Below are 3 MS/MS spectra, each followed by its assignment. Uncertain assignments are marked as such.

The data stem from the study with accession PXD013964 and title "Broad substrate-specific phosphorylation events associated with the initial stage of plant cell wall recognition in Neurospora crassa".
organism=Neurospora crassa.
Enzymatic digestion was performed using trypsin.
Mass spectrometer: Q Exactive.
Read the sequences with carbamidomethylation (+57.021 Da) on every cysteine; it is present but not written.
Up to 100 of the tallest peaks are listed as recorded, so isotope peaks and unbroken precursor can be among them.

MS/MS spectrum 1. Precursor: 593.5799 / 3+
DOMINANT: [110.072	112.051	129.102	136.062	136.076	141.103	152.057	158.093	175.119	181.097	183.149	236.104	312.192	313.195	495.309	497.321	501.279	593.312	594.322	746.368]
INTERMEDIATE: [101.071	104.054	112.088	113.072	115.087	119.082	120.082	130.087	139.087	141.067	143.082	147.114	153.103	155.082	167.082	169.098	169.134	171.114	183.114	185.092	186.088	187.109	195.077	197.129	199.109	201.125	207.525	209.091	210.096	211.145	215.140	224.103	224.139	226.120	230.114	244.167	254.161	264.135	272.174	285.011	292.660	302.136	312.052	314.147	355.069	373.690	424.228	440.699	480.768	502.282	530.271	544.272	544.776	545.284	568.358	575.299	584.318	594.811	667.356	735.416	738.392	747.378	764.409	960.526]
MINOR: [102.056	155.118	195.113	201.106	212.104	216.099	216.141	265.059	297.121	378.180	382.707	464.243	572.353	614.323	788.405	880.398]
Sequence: NAQSMSS(ph)LPTT(ph)PTQR
Confidence: toss-up, 50%
Other contenders: NAQSMS(ph)SLPTT(ph)PTQR, long shot, 25%; NAQS(ph)MSSLPTT(ph)PTQR, long shot, 15%
Too few site-determining ions to place the modification firmly.
Peak assignments for the first candidate: imm Q 101.07, imm M 104.05, imm R-NH3 112.09, a2 158.09, y1 175.12, b2 186.09, y5-H3PO4 2+ 292.66, b3-NH3 297.12, b3 314.15, y7 2+ 440.70, y4 501.28, y4 13C 502.28, y5-H3PO4 584.32, y7 880.40

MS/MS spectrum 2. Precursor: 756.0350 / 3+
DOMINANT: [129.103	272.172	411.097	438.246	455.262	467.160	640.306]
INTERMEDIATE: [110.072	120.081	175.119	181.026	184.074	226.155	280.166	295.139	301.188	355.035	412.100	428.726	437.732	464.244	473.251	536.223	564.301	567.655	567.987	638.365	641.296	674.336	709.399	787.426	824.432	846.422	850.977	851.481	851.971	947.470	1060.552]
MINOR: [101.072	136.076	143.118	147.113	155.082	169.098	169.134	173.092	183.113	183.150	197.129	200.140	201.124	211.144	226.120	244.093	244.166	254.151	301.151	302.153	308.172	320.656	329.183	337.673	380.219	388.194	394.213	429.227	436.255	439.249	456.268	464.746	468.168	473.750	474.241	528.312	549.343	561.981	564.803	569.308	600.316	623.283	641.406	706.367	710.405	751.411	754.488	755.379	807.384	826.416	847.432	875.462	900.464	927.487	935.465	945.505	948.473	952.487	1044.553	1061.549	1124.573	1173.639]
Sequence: GLHASHAISAVTAQDASLPS(ph)PR
Confidence: near certain, 99%
Other contenders: n/a
Matched intensity: 33% | Bond coverage: 11 of 21
Peak assignments: imm Q 101.07, imm H 110.07, a2 143.12, y1 175.12, y2 272.17, int(TAQ) 301.15, b6 2+ 302.15, b3 308.17, b7 2+ 337.67, b8 2+ 394.21, b9-H2O 2+ 428.73, b9-H2O 2+ 13C 429.23, b9 2+ 437.73, y4-H3PO4 438.25, y4-H3PO4 13C 439.25, b10-H2O 2+ 464.24, b10-H2O 2+ 13C 464.75, b10 2+ 473.25, b10 2+ 13C 473.75, y4 536.22, b12-H2O 2+ 564.30, b12-H2O 2+ 13C 564.80, y6-H3PO4 638.37, b7 674.34, y7-H3PO4 709.40, y7-H3PO4 13C 710.41, b8 787.43, y7 807.38, y8-H3PO4 824.43, b10-H2O 927.49, y18-H2O 2+ 935.47, b10 945.51, y9-H3PO4 952.49, b11 1044.55, y11-H3PO4 1124.57

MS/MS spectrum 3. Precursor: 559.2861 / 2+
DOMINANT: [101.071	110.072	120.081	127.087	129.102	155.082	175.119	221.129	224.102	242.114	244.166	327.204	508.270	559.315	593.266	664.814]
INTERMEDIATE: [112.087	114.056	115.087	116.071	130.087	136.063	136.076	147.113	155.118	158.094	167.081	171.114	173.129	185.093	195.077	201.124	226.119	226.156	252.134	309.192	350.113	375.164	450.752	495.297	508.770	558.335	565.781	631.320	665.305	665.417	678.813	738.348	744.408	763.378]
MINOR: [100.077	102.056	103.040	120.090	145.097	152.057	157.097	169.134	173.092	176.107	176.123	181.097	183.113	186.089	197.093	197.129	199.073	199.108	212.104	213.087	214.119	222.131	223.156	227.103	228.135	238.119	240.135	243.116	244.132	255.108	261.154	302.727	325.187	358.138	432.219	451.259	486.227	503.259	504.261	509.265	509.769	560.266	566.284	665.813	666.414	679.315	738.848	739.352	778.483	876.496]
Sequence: GPSIGLPAT(ph)PK
Confidence: near certain, 99%
Other contenders: n/a
Matched intensity: 29% | Bond coverage: 6 of 10
Peak assignments: a2 127.09, y1-H2O 129.10, y1-NH3 130.09, y1 147.11, b2 155.08, a3 214.12, b3-H2O 224.10, y2-H2O 226.16, b3 242.11, b3 13C 243.12, y2 244.17, y3-H3PO4 327.20, int(PAT(ph)) 350.11, y5-H3PO4 495.30, y5 593.27, y7 763.38, y8-H3PO4 778.48